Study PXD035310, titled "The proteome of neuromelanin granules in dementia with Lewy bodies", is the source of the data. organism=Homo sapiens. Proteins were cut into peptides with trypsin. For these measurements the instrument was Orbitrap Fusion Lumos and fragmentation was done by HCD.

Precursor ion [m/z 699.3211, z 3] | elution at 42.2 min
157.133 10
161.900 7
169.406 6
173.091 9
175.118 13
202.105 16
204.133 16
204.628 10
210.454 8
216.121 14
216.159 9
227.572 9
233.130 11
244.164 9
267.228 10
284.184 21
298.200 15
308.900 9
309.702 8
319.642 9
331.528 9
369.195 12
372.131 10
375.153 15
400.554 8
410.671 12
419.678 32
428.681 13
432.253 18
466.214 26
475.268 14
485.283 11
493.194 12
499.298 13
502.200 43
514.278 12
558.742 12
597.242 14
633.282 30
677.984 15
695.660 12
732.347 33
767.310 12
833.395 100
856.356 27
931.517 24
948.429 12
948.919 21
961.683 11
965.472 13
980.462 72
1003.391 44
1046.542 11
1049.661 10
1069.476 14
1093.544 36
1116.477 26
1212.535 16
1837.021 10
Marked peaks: 204.133 y2 +GK | 633.282 y6 | 732.347 y7 +V | 833.395 y8 +T | 980.462 y9 +F | 1093.544 y10 +L | 372.131 b3 +M[Oxidation]HS | 597.242 b5 +PQ | 856.356 b8 +TSA | 428.681 b8²⁺ | 1003.391 b9 +M[Oxidation] | 502.200 b9²⁺ | 1116.477 b10 +L | 558.742 b10²⁺ | 767.310 b7-H2O | 419.678 b8-H2O²⁺ | 493.194 b9-H2O²⁺ | 677.984 prec-CH4SO³⁺
Candidate peptides:
- M[Oxidation]HSPQTSAM[Oxidation]LFTVDNEAGK | 99%
Calculated mass: 2094.9350 Da
Matched intensity: 52%
Bonds covered: 9 of 18
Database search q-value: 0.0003
Taxon: Homo sapiens
Order not fixed by the main ion series: M1-S3, P4-Q5, T6-A8, D14-A17, G18-K19